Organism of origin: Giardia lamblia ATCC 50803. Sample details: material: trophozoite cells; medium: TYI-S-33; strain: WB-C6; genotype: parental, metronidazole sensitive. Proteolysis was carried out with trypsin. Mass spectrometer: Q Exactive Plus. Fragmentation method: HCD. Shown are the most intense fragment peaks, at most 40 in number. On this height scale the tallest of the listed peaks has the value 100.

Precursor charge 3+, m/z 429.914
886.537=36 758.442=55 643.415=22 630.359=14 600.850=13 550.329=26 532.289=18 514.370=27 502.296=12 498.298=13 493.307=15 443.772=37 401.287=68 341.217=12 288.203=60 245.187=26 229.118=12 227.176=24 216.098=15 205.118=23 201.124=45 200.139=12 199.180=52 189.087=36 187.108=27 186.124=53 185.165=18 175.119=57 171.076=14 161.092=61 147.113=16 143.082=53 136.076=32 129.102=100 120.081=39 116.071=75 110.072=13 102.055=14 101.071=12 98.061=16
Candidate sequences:
#1 STNVKDELILR (very strong)
Mods: none; Chemical formula: C55H98N16O19; Theoretical neutral mass: 1286.7194 Da; Bond coverage: 10 of 10; Source protein: Ribosomal protein L6 (GL50803_0017056, A8BNT5); Protein positions: 133-143; Organism: Giardia intestinalis; Measured neutral mass: 1286.720 Da; Peptide ends: one end was not made by the enzyme
Assigned peaks:
ion	m/z
y1	175.119
y2	288.203
y3	401.287
y4	514.370
y5	643.415
y6	758.442
y7	886.537
y7++	443.772
y8++	493.307
y9++	550.329
y10++	600.850
b2	189.087
b2-H2O	171.076
a2	161.092
LI-CO internal	199.180
TN internal	216.098
LI internal	227.176
immonium E	102.055